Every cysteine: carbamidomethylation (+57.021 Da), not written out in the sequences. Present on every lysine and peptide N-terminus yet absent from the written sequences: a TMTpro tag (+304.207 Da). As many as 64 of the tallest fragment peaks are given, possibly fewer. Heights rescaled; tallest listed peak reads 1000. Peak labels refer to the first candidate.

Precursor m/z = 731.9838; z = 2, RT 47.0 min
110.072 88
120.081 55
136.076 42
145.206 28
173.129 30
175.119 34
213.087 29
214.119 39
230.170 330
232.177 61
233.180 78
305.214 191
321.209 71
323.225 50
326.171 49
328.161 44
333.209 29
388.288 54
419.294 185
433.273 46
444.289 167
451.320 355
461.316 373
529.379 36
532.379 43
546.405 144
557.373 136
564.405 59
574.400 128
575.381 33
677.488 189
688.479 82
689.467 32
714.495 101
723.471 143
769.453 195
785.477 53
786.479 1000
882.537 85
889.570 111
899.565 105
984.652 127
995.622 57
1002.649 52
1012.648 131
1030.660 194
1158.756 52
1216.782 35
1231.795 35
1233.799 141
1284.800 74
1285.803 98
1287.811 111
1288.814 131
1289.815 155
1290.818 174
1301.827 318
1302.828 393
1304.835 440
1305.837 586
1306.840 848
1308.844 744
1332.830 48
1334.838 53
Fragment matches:
451.320	y1 +K
564.405	y2 +I
677.488	y3 +L
889.570	y5 +PD
1002.649	y6 +L
461.316	b1 +R
574.400	b2 +L
786.479	b4 +PD
899.565	b5 +L
1012.648	b6 +I
557.373	b2-NH3
769.453	b4-NH3
882.537	b5-NH3
995.622	b6-NH3
546.405	a2
984.652	a6
723.471	precursor-NH3^2
326.171	int LPD
305.214	tag ion
Call: RLPDLIK [0.99]
Bonds covered: 5 of 6; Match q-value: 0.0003; Protein match: Glutamine--fructose-6-phosphate aminotransferase [isomerizing] 1 (GFPT1, Q06210); Neutral mass: 1461.953 Da

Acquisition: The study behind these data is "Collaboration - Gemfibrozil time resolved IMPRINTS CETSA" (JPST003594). This sample is of Homo sapiens origin. Protein digestion was performed with trypsin. Mass spectrometer: Q Exactive. Fragmentation method: HCD.